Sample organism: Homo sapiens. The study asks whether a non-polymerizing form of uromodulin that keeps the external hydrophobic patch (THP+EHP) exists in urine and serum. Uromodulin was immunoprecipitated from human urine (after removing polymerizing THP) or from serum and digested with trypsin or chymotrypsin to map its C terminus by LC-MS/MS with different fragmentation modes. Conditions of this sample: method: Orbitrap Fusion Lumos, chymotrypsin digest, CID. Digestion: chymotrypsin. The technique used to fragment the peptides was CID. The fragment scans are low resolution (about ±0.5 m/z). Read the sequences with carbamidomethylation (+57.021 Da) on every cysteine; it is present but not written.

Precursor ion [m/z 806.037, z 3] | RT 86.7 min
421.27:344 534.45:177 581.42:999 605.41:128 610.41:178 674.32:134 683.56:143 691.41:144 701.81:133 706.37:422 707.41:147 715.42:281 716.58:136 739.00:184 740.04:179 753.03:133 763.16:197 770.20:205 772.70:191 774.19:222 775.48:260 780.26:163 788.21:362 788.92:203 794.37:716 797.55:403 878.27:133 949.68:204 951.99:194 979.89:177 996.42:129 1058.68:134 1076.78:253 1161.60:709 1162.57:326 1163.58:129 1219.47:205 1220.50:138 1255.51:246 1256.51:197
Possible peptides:
- TFQQN[+0.9840]ASSMCVPDQDTAIRVF, doubtful
- TFQ[+0.9840]QNASSMCVPDQDTAIRVF, doubtful
- TFQQ[+0.9840]NASSMCVPDQDTAIRVF, doubtful
Measured neutral mass: 2415.089 Da
Labelled peaks for the first candidate: 421.27 = y3, 534.45 = y4, 581.42 = y10++, 605.41 = y5, 674.32 = b6-NH3, 691.41 = b6, 701.81 = y12-H2O++, 706.37 = y6, 707.41 = y6 isotope, 996.42 = b9, 1076.78 = b19++, 1161.60 = y10, 1162.57 = y10 isotope, 1255.51 = b11, 1256.51 = b11 isotope